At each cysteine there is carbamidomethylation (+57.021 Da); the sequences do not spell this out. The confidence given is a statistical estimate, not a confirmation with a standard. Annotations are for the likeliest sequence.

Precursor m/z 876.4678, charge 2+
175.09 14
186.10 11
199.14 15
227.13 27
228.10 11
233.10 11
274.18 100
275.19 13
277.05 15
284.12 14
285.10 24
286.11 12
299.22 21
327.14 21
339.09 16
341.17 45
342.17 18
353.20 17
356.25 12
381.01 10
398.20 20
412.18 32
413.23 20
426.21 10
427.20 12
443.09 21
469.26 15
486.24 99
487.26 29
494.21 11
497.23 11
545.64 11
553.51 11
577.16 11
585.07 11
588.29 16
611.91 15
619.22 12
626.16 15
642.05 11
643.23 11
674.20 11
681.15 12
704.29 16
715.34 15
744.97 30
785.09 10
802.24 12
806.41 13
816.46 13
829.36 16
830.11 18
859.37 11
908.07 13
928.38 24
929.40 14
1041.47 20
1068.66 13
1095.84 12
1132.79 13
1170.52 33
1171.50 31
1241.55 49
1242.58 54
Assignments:
175.09,y(1) +R
274.18,y(2) +V
486.24,y(4) +PD
715.34,y(6) +ND
829.36,y(7) +N
928.38,y(8) +V
1041.47,y(9) +I
1170.52,y(10) +E
1241.55,y(11) +A
227.13,b(2) +LI
341.17,b(3) +N
412.18,b(4) +A
494.21,b(5)-NH3
806.41,b(8)-H2O
199.14,a(2)
487.26,y(4) isotope
929.40,y(8) isotope
Rank 1: LINAVAEIVNNDPDVR
Conf.: 99%
Modifications: none
Formula: C75H126N22O26
Calculated monoisotopic mass: 1750.9214 Da
Error: -0.2 ppm
Matched intensity: 43%
Cleavages seen: 12 of 15
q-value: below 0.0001
From protein: Alpha-1,4 glucan phosphorylase (Tery_0218, Q119W7)
Protein positions: 622-637
Taxon: Trichodesmium erythraeum
Order taken from the database: N11-D12, P13-D14

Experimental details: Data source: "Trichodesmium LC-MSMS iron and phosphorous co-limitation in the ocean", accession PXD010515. The sample analysed here came from Trichodesmium erythraeum IMS101. The protease here was trypsin. MS instrument: Orbitrap Fusion. Low-resolution MS/MS; allow 0.5 m/z on fragment masses.